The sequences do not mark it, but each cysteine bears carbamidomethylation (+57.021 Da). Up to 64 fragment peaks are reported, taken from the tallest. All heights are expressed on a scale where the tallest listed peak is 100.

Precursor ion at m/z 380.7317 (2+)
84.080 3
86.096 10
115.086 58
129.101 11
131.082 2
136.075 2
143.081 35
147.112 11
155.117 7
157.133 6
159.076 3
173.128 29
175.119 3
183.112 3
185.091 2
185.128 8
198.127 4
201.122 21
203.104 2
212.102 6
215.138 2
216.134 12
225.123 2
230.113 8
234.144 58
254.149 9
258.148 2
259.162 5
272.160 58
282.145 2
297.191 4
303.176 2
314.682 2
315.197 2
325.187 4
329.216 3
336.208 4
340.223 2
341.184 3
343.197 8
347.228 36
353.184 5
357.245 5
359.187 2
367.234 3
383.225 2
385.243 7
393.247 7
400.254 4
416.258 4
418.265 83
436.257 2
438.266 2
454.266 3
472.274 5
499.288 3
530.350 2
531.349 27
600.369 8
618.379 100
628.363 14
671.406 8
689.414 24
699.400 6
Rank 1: AASIALSK [very high]
Modifications: none | Chemical formula: C33H61N9O11 | Theoretical neutral mass: 759.4491 Da | Precursor error: -0.3 ppm | Backbone bonds with an ion: 7 of 7 | Protein's organism: Drosophila melanogaster
Ion assignments: y1+ +K (147.112), y2+ +S (234.144), y3+ +L (347.228), y4+ +A (418.265), y5+ +I (531.349), y6+ +S (618.379), y7+ +A (689.414), b2+ +AA (143.081), b3+ +S (230.113), b4+ +I (343.197), y1-H2O+ (129.101), y2-H2O+ (216.134), y3-H2O+ (329.216), y4-H2O+ (400.254), y4-NH3++ (201.122), y6-H2O+ (600.369), y7-H2O+ (671.406), y7-H2O++ (336.208), b3-H2O+ (212.102), b4-H2O+ (325.187), a2+ (115.086), internal AS-CO (131.082), internal IA-CO (157.133), internal AS (159.076), internal IA (185.128), internal ASI-H2O (254.149), internal ASI (272.160), internal SIAL (385.243), imm. K-NH3 (84.080), imm. L/I (86.096)

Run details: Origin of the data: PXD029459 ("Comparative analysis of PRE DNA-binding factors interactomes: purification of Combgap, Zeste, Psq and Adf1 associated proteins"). This sample is of Drosophila melanogaster origin. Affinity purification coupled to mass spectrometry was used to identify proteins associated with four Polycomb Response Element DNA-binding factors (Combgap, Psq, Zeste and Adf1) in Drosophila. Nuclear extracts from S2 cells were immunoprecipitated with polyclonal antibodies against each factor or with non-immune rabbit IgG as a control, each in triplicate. Experimental condition: strain: S2 cells; material: nuclear extract; extract: immunoprecipitation eluate. Proteolysis: trypsin. Recorded on Orbitrap Fusion Lumos.